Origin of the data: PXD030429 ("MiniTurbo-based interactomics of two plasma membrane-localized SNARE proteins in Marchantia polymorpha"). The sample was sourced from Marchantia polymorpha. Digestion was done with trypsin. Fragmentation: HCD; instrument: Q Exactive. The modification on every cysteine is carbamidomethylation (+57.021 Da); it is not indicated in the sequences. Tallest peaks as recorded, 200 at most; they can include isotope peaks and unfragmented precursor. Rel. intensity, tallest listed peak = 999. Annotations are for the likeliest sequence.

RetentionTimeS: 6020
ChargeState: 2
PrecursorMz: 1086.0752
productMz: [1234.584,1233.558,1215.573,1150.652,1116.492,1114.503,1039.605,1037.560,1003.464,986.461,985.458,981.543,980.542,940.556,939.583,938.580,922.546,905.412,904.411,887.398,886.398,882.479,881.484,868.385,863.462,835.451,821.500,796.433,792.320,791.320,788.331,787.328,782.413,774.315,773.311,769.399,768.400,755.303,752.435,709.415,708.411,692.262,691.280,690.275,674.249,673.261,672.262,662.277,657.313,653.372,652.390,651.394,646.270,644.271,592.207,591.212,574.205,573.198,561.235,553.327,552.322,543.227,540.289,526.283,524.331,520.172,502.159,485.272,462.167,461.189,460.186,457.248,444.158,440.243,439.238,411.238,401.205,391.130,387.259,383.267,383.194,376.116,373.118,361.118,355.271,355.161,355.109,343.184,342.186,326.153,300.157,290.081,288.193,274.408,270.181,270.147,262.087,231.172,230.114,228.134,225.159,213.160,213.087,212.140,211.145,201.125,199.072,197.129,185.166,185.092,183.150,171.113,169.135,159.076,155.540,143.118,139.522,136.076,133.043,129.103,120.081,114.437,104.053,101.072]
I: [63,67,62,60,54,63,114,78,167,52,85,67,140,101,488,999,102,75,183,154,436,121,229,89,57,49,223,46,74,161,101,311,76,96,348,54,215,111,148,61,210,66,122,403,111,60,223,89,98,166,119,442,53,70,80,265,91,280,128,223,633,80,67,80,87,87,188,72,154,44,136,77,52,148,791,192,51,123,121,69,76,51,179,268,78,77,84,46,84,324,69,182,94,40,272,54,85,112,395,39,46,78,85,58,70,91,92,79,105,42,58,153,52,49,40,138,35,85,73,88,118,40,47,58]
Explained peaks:
m/z 104.053: imm. M
m/z 133.043: imm. C(cam)
m/z 213.087: b2-H2O
m/z 213.160: y2-H2O
m/z 231.172: y2
m/z 270.181: y3-H2O
m/z 288.193: y3
m/z 300.157: int. EAV
m/z 326.153: int. PPM
m/z 342.186: int. PMI
m/z 361.118: int. CEA
m/z 373.118: b3-H2O
m/z 383.267: int. IIVG
m/z 387.259: y4
m/z 391.130: b3
m/z 401.205: int. EAVT
m/z 439.238: int. PPMI
m/z 440.243: int. PPMI isotope
m/z 460.186: int. CEAV
m/z 461.189: int. CEAV isotope
m/z 462.167: int. TCEA
m/z 502.159: b4-H2O
m/z 520.172: b4
m/z 552.322: int. PPMII
m/z 553.327: int. PPMII isotope
m/z 573.198: b5-H2O
m/z 574.205: b5-H2O isotope
m/z 591.212: b5
m/z 651.394: int. PPMIIV
m/z 672.262: b6-H2O
m/z 673.261: b6-H2O isotope
m/z 690.275: b6
m/z 691.280: b6 isotope
m/z 773.311: b7-H2O
m/z 774.315: b7-H2O isotope
m/z 791.320: b7
m/z 792.320: b7 isotope
m/z 886.398: b8-H2O
m/z 887.398: b8-H2O isotope
m/z 904.411: b8
m/z 905.412: b8 isotope
m/z 938.580: y9
m/z 939.583: y9 isotope
m/z 985.458: b9-H2O
m/z 986.461: b9-H2O isotope
m/z 1003.464: b9
m/z 1039.605: y10
m/z 1114.503: b10-H2O
m/z 1150.652: y11-H2O
m/z 1215.573: b11-H2O
m/z 1233.558: b11
Ranking:
1. ETCEAVTIVETPPMIIVGLV (0.99)
Modifications: only the fixed ones
Mass error: +4.3 ppm
Cleavages seen: 12 of 19
From protein: Ribosomal protein L3 (AXG93_461s1200, A0A176VDP4)
Protein's organism: Marchantia polymorpha
Precursor neutral mass: 2170.136 Da
Specificity: one end was not made by the enzyme
Residues the ladder does not order: E1-C3, P12-I16, L19-V20